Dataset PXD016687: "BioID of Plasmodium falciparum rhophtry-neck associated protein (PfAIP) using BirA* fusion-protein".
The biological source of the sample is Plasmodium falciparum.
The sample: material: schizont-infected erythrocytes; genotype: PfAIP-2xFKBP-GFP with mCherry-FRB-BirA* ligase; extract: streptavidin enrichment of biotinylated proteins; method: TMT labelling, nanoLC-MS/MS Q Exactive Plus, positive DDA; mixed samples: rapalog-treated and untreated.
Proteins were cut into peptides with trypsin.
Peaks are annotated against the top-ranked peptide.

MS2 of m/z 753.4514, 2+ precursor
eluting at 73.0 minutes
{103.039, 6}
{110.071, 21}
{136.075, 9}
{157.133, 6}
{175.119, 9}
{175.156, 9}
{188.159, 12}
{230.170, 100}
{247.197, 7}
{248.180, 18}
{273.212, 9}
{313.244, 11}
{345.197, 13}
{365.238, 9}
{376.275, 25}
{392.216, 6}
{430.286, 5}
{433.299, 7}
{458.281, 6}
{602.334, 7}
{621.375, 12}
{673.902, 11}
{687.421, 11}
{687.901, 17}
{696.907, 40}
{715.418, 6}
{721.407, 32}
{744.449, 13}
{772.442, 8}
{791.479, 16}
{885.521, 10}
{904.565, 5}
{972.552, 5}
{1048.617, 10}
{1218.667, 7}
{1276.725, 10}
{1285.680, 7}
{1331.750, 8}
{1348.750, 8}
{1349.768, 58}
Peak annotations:
cleaved tag: 230.170
y1: 376.275
a2: 430.286
y2: 433.299
b2: 458.281
b4: 602.334
y4: 621.375
a5: 687.421
b5: 715.418
prec-H2O++: 744.449
b6: 772.442
y6: 791.479
b7: 885.521
y7: 904.565
b8: 972.552
y9: 1048.617
Best candidate: (tmt)-LN(deam)GSIGISTGK(tmt) (95%)
Formula: C60[13C]8H118N14[15N]2O21 | Precursor mass error: +1.1 ppm | Matched intensity: 42% | Bond coverage: 8 of 10 | Organism: Plasmodium falciparum | Stretches of unproven order: L1-N2, G3-S4